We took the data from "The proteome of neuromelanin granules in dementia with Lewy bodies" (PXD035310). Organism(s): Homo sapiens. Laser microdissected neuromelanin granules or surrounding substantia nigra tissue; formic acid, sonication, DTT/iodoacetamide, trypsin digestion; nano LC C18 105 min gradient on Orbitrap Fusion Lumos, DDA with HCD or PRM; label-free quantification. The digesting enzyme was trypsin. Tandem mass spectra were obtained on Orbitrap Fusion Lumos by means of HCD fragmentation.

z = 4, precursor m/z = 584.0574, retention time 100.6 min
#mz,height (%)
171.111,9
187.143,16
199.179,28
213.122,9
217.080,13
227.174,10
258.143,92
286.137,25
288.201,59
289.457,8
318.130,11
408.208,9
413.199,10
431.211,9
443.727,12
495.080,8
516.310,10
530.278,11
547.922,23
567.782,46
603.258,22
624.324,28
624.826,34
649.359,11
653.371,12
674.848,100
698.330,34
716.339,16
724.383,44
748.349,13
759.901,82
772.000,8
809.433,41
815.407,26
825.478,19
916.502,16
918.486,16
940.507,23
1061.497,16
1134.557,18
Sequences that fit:
1. D[Carbamidomethyl]ITDTLVAVTISEGAHHLDLR 35%
2. [Carbamidomethyl]-DITDTLVAVTISEGAHHLDLR 20%
These differ only in where the modification sits.
Assignments (first sequence): 171.11 internal VA, 217.08 internal TD, 258.14 a2, 286.14 b2, 288.20 y2, 318.13 internal TDT, 431.21 internal ITDT, 516.31 y4, 567.78 y10^2, 603.26 b5, 624.32 y11^2, 624.83 y11^2 isotope, 653.37 y5, 674.85 y12^2, 698.33 b6-18, 716.34 b6, 724.38 y13^2, 759.90 y14^2, 809.43 y15^2, 815.41 b7, 916.50 y17^2, 918.49 y8, 1134.56 y10